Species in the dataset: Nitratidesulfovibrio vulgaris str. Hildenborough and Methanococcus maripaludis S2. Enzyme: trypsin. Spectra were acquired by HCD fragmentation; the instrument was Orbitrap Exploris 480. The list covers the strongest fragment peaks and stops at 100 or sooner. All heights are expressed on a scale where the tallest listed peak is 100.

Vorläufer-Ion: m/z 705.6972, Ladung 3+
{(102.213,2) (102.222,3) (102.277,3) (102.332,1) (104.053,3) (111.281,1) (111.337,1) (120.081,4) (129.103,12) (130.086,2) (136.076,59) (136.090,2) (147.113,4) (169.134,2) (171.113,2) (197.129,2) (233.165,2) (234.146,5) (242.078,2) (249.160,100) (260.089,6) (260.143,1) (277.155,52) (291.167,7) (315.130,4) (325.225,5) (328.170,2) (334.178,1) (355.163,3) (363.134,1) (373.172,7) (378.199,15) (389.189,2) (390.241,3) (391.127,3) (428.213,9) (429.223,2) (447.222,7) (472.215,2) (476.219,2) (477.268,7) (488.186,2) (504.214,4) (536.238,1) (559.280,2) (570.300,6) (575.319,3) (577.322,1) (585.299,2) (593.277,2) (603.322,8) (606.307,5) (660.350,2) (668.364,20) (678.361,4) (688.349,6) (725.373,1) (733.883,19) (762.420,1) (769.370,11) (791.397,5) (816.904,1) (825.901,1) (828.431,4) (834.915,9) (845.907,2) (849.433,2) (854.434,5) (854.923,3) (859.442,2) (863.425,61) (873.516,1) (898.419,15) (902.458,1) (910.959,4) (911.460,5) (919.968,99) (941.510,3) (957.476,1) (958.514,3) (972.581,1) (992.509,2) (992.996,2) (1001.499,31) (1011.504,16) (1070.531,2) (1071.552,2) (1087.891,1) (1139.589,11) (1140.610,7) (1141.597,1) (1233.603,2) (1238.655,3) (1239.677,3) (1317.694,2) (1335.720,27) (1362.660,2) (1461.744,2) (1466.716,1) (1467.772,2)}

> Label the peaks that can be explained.
249.160 [a2], 919.968 [y17++], 863.425 [y16++], 136.076 [immonium Y], 277.155 [b2], 1001.499 [y18++], 1335.720 [y12], 668.364 [y12++], 733.883 [y13++], 1011.504 [y9], 898.419 [y8], 378.199 [y4], 129.103 [y1-H2O], 1139.589 [y10], 769.370 [y7], 834.915 [y15++], 477.268 [y5], 291.167 [y3], 373.172 [int. LGSD], 260.089 [int. GSD], 570.300 [y10++], 325.225 [int. PVK], 234.146 [y2], 606.307 [y6], 911.460 [y17-NH3++], 791.397 [y14++], 147.113 [y1], 910.959 [y17-H2O++], 104.053 [immonium M], 390.241 [b3], 391.127 [int. GSDM], 197.129 [int. PV], 130.086 [y1-NH3], 328.170 [int. MPV], 169.134 [int. PV-CO], 242.078 [int. GSD-H2O], 171.113 [int. LG], 825.901 [y15-H2O++], 334.178 [int. YLG], 725.373 [y13-NH3++]

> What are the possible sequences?
* IYLGSDMPVKIEYEVSGSK | 99%

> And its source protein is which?
DNA polymerase sliding clamp (pcn, Q6LWJ8, Methanococcus maripaludis), residues 221 to 239.

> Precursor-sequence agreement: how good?
Error +4.4 ppm vs. calculated m/z 705.6941.

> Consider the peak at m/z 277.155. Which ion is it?
m/z 277.155 = b2; the first 2 residues (IY), charge 1+.

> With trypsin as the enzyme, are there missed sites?
Total missed: 1 (after K10).